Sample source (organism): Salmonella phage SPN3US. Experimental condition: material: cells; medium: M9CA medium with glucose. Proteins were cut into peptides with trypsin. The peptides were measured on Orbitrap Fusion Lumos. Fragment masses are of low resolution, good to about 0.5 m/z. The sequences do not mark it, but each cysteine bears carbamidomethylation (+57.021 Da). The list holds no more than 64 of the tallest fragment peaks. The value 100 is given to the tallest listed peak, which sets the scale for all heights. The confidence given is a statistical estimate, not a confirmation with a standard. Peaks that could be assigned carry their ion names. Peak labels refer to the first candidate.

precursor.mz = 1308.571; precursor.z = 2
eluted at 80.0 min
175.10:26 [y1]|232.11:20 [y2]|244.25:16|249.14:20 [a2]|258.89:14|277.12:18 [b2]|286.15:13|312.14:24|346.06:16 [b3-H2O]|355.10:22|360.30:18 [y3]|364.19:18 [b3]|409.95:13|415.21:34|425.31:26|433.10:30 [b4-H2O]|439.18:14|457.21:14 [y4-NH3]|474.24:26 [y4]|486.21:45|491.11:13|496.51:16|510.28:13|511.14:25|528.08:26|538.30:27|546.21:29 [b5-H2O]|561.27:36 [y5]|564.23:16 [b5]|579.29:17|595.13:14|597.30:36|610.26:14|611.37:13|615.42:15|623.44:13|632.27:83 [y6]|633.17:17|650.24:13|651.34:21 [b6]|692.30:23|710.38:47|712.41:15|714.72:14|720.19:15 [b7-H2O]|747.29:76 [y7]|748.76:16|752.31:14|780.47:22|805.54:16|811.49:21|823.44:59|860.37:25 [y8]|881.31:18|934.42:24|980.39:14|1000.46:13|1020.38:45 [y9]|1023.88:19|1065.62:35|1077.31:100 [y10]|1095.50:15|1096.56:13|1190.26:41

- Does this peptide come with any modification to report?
  Yes, oxidation on M8.

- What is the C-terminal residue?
  It is arginine (R).

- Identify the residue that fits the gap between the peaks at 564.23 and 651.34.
  They sit 87.11 apart, and that matches serine (S) (residue mass 87.03).

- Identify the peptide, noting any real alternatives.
  EFSSISSM(ox)YTNYLGCIDASNQGR [99%]

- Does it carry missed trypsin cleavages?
  Count: 0.

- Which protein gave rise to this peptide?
  DNA-directed RNA polymerase (SPN3US_0034, G5DEC7), residues 626 to 648.

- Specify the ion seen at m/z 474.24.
  m/z 474.24: y4, the last 4 residues (NQGR), charge 1+.

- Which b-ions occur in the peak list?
  b2, b3, b5 and b6.